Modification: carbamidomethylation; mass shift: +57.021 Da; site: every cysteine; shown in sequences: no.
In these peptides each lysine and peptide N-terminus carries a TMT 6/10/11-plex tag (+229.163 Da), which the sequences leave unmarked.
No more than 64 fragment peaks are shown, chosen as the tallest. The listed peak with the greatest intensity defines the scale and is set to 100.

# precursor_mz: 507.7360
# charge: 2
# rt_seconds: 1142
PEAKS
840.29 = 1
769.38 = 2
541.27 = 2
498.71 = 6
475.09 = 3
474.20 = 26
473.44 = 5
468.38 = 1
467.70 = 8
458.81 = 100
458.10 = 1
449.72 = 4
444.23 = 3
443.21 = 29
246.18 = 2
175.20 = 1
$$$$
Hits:
1. SGS[+79.9663]PMAR 85%
2. S[+79.9663]GSPMAR 10%
Modified residues: phosphorylation on S3
Calculated monoisotopic mass: 1013.4568 Da
Mass error: +0.6 ppm
Matched intensity: 90%
Backbone bonds with an ion: 3 of 6
Precursor neutral mass: 1013.457 Da
Annotated peaks for the first candidate: 175.20 = y1, 246.18 = y2, 443.21 = b3-H3PO4, 444.23 = b3-H3PO4 isotope, 458.81 = parent-H3PO4++, 474.20 = y4, 475.09 = y4 isotope, 498.71 = parent-H2O++, 541.27 = b3, 769.38 = b5, 840.29 = b6

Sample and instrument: Material from Mus musculus was analysed. Sample details: material: striatum; treatment: L-DOPA; extract: phosphopeptide enrichment (Fe-NTA). Protein digestion was performed with trypsin. Fragmentation: CID; instrument: Orbitrap Fusion. Fragments were measured at unit resolution, so match them within 0.5 m/z.